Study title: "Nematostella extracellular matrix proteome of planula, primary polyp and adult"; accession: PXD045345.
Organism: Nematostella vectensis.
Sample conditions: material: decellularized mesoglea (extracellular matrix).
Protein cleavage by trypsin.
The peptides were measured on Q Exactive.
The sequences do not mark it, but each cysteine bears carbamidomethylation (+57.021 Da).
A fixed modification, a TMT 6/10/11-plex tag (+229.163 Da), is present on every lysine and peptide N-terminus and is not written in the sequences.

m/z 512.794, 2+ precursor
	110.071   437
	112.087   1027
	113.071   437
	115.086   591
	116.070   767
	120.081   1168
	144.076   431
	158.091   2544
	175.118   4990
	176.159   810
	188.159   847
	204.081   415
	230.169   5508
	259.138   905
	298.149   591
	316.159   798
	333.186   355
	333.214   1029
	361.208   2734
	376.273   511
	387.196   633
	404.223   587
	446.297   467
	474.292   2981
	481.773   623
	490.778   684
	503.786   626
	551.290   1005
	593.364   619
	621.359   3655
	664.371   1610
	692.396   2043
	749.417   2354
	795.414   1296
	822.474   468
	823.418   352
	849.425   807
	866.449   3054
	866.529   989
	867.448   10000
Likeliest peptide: MLFAGTR (confidence 99%)
Modified residues: only the fixed ones
Chemical formula: C43[13C]4H78N11[15N]O11S
Monoisotopic mass: 1023.5738 Da
Matched intensity: 61%
Protein's organism: Nematostella vectensis
Residues the ladder does not order: none
Matched peaks: {"y1": 175.12, "y3": 333.19, "y4": 404.22, "y5": 551.29, "y6": 664.37, "b1": 361.21, "b2": 474.29, "b3": 621.36, "b4": 692.40, "b5": 749.42, "y1-NH3": 158.09, "y2-NH3": 259.14, "y3-NH3": 316.16, "y4-NH3": 387.20, "a1": 333.21, "a2": 446.30, "a3": 593.36, "precursor-H2O++": 503.79, "imm. R-NH3": 112.09, "imm. F": 120.08, "intact tag": 230.17}